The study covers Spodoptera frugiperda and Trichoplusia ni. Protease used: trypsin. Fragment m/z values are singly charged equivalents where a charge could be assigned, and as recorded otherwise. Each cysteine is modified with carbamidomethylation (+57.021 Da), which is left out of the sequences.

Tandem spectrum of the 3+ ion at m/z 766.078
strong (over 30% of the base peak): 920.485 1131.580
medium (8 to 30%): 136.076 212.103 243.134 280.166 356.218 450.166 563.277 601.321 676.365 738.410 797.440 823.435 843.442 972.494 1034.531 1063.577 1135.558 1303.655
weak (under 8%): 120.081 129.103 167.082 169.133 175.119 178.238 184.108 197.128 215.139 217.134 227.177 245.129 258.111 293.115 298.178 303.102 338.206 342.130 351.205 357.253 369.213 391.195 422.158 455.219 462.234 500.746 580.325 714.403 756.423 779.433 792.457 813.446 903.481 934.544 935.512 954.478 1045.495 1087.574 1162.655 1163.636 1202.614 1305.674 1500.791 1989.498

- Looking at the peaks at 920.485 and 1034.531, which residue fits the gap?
  With a residue mass of 114.043, asparagine (N) matches the gap of 114.046.

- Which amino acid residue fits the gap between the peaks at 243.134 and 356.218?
  Gap: 113.084 | Match: leucine or isoleucine (L/I) | Residue mass: 113.084

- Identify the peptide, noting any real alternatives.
  ELLLEQAPVTAPNPFLTASER
Reliability: confident

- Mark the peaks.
  920.49 -> y8; 1131.58 -> y10; 676.37 -> y6; 212.10 -> internal-PN; 563.28 -> y5; 797.44 -> b7; 243.13 -> b2; 1034.53 -> y9; 823.44 -> y7; 356.22 -> b3; 280.17 -> internal-PVT-18; 1303.66 -> y12; 215.14 -> a2; 1202.61 -> y11; 245.13 -> internal-PF; 338.21 -> b3-18; 169.13 -> internal-PV-28; 462.23 -> y4; 184.11 -> internal-PN-28; 217.13 -> internal-PF-28; 298.18 -> internal-PVT; 197.13 -> internal-PV; 175.12 -> y1; 391.20 -> y3; 779.43 -> b7-18; 369.21 -> internal-APVT; 120.08 -> F immonium; 580.33 -> b5-18; 258.11 -> internal-EQ; 227.18 -> internal-LL

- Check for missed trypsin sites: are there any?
  No, none.

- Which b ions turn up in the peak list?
  b2, b3 and b7.